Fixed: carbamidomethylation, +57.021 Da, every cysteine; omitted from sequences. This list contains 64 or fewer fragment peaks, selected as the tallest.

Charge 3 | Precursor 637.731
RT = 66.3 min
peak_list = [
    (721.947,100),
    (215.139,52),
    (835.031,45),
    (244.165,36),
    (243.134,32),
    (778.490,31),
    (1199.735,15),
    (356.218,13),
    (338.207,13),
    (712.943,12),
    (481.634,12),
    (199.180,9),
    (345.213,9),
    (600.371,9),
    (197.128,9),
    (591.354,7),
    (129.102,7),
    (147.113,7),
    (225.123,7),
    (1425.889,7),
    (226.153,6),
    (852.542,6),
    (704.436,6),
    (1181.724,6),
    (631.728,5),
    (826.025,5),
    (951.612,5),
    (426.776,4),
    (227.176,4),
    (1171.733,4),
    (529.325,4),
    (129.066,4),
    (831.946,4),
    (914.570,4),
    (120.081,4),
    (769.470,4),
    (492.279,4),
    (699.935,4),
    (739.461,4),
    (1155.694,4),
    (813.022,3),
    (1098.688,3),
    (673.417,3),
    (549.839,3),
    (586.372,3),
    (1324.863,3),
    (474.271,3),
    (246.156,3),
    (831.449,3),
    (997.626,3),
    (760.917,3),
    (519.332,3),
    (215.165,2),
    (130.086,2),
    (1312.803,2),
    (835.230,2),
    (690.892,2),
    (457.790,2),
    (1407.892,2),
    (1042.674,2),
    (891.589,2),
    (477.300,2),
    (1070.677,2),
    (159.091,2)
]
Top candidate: Q(+0.98)ILLPFRKPLIVFTPK
Confidence: very high
Next best: none
Modified residues: deamidation on Q1; Chemical formula: C95H155N21O20; Bond coverage: 12 of 15; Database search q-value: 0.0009; Observed mass: 1910.171 Da; Residues whose order the peaks leave open: Q1-I2, F6-R7, P9-L10
Peak assignments:
120.081: imm F
129.102: y1-H2O
130.086: y1-NH3
147.113: y1
199.180: int. IL-CO
215.139: a2
225.123: b2-H2O
226.153: y2-H2O
227.176: int. IL
243.134: b2
244.165: y2
338.207: b3-H2O
345.213: y3
356.218: b3
457.790: y8++
474.271: y4-H2O
492.279: y4
519.332: y13+++
529.325: int. PFRK
591.354: y5
631.728: parent-H2O+++
673.417: y11++
704.436: y6
712.943: y12-H2O++
721.947: y12++
739.461: int. PFRKPL
778.490: y13++
826.025: y14-H2O++
835.031: y14++
914.570: y8
997.626: b8
1042.674: y9

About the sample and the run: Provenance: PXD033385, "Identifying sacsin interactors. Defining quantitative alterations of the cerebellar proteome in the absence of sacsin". The study's record names Homo sapiens and Mus musculus. The sample: strain: C57BL/6; material: cerebellum; genotype: wild type; extract: whole tissue lysate (8 M urea); method: Orbitrap Exploris 480. Enzyme: trypsin. The experiment used HCD for fragmentation.